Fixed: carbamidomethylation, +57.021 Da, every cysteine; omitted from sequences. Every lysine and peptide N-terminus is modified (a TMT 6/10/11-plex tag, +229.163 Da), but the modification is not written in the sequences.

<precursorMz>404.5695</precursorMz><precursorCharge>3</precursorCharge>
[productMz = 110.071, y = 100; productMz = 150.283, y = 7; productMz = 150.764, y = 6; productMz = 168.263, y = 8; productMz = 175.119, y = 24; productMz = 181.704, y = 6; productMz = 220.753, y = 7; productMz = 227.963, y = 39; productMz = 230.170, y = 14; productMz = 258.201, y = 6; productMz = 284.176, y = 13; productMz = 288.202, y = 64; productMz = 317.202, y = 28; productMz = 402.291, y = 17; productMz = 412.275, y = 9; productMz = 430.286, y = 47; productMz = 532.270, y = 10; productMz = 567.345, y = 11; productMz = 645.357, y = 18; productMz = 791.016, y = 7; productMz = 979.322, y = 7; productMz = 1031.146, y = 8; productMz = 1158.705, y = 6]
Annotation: [(175.119, "y1 +R"), (288.202, "y2 +L"), (532.270, "y4 +ED"), (645.357, "y5 +I"), (317.202, "b1 +S"), (430.286, "b2 +I"), (567.345, "b3 +H"), (284.176, "b3^2+"), (412.275, "b2-18"), (402.291, "a2"), (110.071, "Imm-H"), (230.170, "intact tag")]
Best hit: SIHIEDLR
Match probability: 99%
Monoisotopic mass: 1210.6873 Da | Error: -0.5 ppm | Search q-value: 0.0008 | Protein match: Glucose-methanol-choline oxidoreductase N-terminal domain-containing protein (Dm GMCgamma1, Q9VY02) | Protein's organism: Drosophila melanogaster | Order not shown by the fragments: E5-D6

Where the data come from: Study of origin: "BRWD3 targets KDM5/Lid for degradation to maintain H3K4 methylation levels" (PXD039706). The sample was taken from Drosophila melanogaster. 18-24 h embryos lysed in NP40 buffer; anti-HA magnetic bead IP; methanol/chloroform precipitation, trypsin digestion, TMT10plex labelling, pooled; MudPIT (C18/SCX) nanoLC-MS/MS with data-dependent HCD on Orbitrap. Conditions of this sample: material: embryos; time: 18-24 h after egg laying; extract: anti-HA immunoprecipitation; mixed conditions: BRWD3-HA IP and Oregon-R control IP, 3 replicates each. Protease for the digest: trypsin. Spectra were recorded on Orbitrap Fusion using HCD fragmentation.